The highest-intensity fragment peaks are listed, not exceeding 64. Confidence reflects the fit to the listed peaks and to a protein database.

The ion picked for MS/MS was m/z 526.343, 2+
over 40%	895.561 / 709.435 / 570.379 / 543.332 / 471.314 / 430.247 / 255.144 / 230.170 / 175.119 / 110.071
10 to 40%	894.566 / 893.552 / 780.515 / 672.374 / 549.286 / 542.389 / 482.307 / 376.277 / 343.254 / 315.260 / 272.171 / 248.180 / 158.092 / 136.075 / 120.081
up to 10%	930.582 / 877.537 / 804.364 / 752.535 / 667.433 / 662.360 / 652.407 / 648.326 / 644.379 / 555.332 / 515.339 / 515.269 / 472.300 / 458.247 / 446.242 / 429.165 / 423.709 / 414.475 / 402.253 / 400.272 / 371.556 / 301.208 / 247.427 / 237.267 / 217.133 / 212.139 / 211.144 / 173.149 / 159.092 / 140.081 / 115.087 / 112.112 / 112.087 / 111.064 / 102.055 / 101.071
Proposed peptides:
1) (tmt)-IGAVPLPR | firm, 99%
Mods: a TMT 6/10/11-plex tag on the N-terminus; Monoisotopic mass: 1050.6753 Da; Share of listed intensity explained: 48%; Bond coverage: 7 of 7; Measured neutral mass: 1050.671 Da
Ions assigned: 175.12 (y1 +R) | 272.17 (y2 +P) | 482.31 (y4 +PL) | 652.41 (y6 +AV) | 709.44 (y7 +G) | 343.25 (b1 +(tmt)-I) | 400.27 (b2 +G) | 471.31 (b3 +A) | 570.38 (b4 +V) | 667.43 (b5 +P) | 780.52 (b6 +L) | 158.09 (y1-NH3) | 255.14 (y2-NH3) | 315.26 (a1) | 542.39 (a4) | 112.09 (Imm-R-NH3) | 230.17 (cleaved tag)

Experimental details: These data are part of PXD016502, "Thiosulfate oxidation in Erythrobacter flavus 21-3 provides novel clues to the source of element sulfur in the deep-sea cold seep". Source organism: Qipengyuania flava. The sample: strain: 21-3; genome: CP032228; material: cells; genotype: wild type; medium: 2216E marine broth in artificial seawater. The peptides come from proteins digested with trypsin. Mass spectrometer Q Exactive Plus, fragmentation HCD.